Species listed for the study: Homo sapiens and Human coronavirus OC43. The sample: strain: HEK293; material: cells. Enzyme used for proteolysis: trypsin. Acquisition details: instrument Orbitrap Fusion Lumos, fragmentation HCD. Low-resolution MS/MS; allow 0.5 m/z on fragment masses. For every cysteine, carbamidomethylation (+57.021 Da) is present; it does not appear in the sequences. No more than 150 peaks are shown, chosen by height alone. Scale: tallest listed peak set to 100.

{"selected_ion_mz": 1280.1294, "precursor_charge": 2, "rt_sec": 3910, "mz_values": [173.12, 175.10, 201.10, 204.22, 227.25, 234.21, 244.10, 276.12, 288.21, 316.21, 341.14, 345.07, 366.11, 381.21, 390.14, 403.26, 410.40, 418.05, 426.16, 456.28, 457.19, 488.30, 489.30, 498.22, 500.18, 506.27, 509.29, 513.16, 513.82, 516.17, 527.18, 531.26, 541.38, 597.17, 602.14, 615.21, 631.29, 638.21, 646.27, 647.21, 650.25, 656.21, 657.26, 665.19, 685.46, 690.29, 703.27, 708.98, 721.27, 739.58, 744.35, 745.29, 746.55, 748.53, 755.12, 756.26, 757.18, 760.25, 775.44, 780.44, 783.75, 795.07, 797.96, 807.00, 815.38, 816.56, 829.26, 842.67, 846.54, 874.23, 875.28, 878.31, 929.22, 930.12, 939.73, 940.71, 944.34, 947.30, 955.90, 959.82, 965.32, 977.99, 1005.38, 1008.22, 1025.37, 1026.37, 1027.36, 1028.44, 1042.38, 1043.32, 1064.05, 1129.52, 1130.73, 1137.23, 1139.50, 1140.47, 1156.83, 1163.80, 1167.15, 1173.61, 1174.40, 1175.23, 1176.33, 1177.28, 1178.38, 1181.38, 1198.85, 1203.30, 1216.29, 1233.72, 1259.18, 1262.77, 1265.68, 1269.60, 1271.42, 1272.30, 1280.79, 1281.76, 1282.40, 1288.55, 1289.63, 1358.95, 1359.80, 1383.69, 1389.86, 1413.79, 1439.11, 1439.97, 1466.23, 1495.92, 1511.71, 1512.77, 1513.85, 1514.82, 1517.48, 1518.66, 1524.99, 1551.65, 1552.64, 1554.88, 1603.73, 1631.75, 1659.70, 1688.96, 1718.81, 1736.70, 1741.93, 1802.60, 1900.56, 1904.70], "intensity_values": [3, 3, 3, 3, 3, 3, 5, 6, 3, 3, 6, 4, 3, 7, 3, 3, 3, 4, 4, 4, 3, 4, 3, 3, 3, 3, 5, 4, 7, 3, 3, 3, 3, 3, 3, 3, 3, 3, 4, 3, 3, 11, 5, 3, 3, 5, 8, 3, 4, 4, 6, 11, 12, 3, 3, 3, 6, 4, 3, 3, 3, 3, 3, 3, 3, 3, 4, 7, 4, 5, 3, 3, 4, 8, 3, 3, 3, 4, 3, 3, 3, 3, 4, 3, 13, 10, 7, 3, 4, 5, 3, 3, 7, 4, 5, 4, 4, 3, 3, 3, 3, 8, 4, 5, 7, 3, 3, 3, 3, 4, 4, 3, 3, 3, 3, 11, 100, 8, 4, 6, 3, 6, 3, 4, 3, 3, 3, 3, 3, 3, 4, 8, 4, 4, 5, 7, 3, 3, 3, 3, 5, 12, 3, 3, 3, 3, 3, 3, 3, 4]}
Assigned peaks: 234.21 (y2 +SK); 381.21 (y3 +F); 509.29 (y4 +Q); 656.21 (y5 +F); 842.67 (y7 +SV); 929.22 (y8 +S); 1042.38 (y9 +L); 1554.88 (y14); 288.21 (b2 +TW); 531.26 (b4 +SR); 646.27 (b5 +D); 775.44 (b6 +E); 874.23 (b7 +V); 1005.38 (b8 +M); 1177.28 (b10 +GD); 513.16 (b4-H2O); 846.54 (a7); 1271.42 (precursor-H2O++); 657.26 (y5 13C); 875.28 (b7 13C)
Call: TWSRDEVMGDNLLLSSVFQFSK 98%
Elemental formula: C114H175N29O36S; Precursor mass error: -1.3 ppm; Explained intensity: 13%; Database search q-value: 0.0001; Observed mass: 2558.244 Da